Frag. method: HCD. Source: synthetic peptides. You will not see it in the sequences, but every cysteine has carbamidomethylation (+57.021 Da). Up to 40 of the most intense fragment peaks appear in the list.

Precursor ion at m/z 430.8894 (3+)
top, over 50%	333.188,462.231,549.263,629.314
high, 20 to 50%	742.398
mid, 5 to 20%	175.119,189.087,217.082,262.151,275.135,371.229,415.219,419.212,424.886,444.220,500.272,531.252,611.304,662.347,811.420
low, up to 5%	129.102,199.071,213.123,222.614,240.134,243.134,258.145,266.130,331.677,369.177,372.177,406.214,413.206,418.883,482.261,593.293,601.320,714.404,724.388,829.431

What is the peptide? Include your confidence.
1. KEIEELSEASR, confident, 99%

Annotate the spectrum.
y1 (175.119); y2 (262.151); y3 (333.188); y4 (462.231); y5 (549.263); y5^2 (275.135); y6 (662.347); y6^2 (331.677); b2 (258.145); b3 (371.229); b4 (500.272); b5 (629.314); b6 (742.398); b7 (829.431); b7^2 (415.219); y4-18 (444.220); y4-18^2 (222.614); y5-18 (531.252); y5-18^2 (266.130); b2-18 (240.134); b4-18 (482.261); b5-18 (611.304); b6-18 (724.388); b7-18 (811.420); b7-18^2 (406.214); a5 (601.320); a6 (714.404); precursor-18^3 (424.886); internal SE-28 (189.087); internal SE-18 (199.071); internal SE (217.082); internal EI (243.134); internal EIE (372.177)

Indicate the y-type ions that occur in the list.
y1, y2, y3, y4, y5 and y6.

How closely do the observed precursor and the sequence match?
Error in ppm: 0.0 (calculated m/z 430.8894).